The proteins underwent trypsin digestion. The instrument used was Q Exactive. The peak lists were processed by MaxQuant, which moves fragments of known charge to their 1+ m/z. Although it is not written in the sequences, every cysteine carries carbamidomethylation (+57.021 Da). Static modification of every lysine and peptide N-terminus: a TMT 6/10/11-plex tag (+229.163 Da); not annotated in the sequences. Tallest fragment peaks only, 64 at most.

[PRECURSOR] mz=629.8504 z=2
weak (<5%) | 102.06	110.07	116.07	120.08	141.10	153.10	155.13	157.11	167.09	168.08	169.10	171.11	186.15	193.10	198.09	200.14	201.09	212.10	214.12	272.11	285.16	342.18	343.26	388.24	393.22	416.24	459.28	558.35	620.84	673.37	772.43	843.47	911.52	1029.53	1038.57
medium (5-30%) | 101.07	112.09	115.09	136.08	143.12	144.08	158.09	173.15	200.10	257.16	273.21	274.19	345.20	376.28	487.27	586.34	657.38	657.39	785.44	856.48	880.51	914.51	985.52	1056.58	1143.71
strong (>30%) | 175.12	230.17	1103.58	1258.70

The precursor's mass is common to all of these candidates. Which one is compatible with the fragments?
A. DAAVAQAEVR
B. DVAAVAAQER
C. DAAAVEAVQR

A, that is, DAAVAQAEVR.

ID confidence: almost certain
Assignments: y(1) (175.12), y(2) (274.19), y(6) (673.37), y(7) (772.43), y(8) (843.47), y(9) (914.51), b(1) (345.20), b(2) (416.24), b(3) (487.27), b(4) (586.34), b(5) (657.38), b(6) (785.44), b(7) (856.48), b(8) (985.52), y(1)-H2O (157.11), y(1)-NH3 (158.09), y(2)-NH3 (257.16), a(2) (388.24), a(3) (459.28), a(4) (558.35), parent-H2O^2 (620.84), parent (1258.70), imm(Q) (101.07), imm(E) (102.06), imm(R-NH3) (112.09), whole tag (230.17)